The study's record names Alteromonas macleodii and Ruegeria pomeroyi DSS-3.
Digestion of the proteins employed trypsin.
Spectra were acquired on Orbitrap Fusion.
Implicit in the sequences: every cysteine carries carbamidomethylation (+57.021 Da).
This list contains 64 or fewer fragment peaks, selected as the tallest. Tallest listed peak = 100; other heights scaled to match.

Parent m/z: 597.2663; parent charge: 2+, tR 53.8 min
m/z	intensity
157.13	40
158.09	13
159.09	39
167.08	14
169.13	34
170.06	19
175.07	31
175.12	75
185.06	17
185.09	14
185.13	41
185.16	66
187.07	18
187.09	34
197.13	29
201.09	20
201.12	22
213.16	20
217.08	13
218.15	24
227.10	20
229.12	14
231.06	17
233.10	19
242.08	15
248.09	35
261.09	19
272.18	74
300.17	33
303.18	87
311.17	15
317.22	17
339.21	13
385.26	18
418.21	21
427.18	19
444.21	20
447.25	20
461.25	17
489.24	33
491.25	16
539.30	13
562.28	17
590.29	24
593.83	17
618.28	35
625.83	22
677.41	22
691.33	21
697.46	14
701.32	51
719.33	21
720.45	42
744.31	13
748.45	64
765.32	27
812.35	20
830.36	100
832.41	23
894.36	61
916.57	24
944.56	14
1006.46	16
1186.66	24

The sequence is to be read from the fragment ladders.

In neutral form, the 2+ precursor at m/z 597.2663 has a mass of 1192.518 Da.

Take water plus a proton (19.018) as the start and read the y series from the C-terminus:
y1 175.12: +156.10 = R
y(n) 303.18: +128.06 = a gap that fits Q, or A + G (order open)
y(n) 418.21: +115.03 = D
y(n) 489.24: +71.03 = A
y(n) 618.28: +129.04 = E
y(n) 765.32: +147.04 = M(+15.99)
y(n) 894.36: +129.04 = E
Step from the last y ion to MH+: 299.17 = a gap that fits L/I + W (order open)

These steps get as far as [299.17]EM(ox)EAD[128.06]R, leaving the gaps open.

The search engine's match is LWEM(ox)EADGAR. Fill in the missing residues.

299.17 Da is LW, whose residues add up to 299.163.
128.06 Da is GA, whose residues add up to 128.059.
Its calculated mass is 1192.518 Da, and the precursor gives 1192.518.

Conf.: 0.99
Identified fragments:
158.09 y1-NH3
159.09 immonium W
175.12 y1
272.18 a2
300.17 b2
303.18 y3
418.21 y4
489.24 y5
618.28 y6
701.32 y7-CH4SO
765.32 y7
830.36 y8-CH4SO
894.36 y8